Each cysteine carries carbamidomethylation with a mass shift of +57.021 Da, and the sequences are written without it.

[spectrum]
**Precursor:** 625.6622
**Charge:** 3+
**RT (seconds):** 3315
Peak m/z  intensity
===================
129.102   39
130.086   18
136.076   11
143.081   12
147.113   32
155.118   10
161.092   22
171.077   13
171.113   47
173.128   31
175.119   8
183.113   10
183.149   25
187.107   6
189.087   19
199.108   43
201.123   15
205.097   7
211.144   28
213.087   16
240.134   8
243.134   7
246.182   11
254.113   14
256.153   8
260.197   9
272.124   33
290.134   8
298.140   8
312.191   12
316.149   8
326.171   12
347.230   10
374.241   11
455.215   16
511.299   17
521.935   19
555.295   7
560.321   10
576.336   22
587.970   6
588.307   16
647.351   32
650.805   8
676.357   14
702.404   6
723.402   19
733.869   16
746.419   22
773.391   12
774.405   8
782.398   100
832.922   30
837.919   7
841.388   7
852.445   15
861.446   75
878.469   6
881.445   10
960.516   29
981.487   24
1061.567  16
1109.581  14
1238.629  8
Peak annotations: y1 +K (147.113); y2 +V (246.182); y3 +T (347.230); y6 +GTA (576.336); y7 +F (723.402); y8 +E (852.445); y9 +E (981.487); y10 +K (1109.581); y10(2+) (555.295); y11 +E (1238.629); y12(2+) +L (676.357); y13(2+) +D (733.869); y14(2+) +P (782.398); y14(3+) (521.935); y15(2+) +T (832.922); y16(2+) +P (881.445); y16(3+) (587.970); b2 +LP (211.144); b3 +T (312.191); y1-18 (129.102); y1-17 (130.086); y4-17(2+) (201.123); y14-18(2+) (773.391); a2 (183.149); internal-PDL (326.171); internal-PDLE (455.215)
Best candidate: LPTPDLEKEEFGTATVK - firm, 99%
Chemical formula: C84H135N19O29
Calculated mass: 1873.9673 Da
Mass error: -1.4 ppm
Share of listed intensity explained: 46%
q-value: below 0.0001
Protein match: Iron-sulfur cluster binding protein (MXAN_0286, Q1DFK7)
Location: 270-286
Neutral mass: 1873.965 Da

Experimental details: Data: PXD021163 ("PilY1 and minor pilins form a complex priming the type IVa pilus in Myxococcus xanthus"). Sample species: Myxococcus xanthus DK 1622. Enzymatic digestion was performed using trypsin. The mass spectrometer used for acquisition was Q Exactive.